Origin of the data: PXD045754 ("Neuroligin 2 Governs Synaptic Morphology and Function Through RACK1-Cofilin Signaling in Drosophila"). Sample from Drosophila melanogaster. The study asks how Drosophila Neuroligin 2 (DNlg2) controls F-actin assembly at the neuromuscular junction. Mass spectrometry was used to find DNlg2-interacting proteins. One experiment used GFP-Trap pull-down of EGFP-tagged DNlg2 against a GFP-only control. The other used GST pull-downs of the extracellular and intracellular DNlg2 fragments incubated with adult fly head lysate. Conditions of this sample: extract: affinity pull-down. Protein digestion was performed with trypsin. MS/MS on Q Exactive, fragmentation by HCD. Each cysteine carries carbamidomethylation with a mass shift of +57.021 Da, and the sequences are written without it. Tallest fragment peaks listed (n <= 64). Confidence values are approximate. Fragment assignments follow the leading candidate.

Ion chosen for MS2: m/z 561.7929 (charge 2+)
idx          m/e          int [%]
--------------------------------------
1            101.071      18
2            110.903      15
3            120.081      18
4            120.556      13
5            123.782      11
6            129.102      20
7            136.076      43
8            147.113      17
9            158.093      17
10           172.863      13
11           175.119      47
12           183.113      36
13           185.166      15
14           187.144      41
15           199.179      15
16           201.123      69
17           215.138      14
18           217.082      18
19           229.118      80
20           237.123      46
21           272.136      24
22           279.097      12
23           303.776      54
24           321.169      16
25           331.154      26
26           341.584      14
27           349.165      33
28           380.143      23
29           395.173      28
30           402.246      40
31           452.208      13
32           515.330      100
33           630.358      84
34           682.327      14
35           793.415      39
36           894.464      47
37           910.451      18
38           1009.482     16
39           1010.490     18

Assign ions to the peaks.
y(1) 175.119, y(3) 402.246, y(4) 515.330, y(5) 630.358, y(6) 793.415, y(7) 894.464, b(2) 229.118, y(1)-NH3 158.093, y(2)-NH3 272.136, a(2) 201.123, internal-DT 217.082, internal-YD 279.097, internal-DTY 380.143, imm. Y 136.076

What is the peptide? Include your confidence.
LDTYDILNR
Chance of being right: 0.99
Other possibilities: none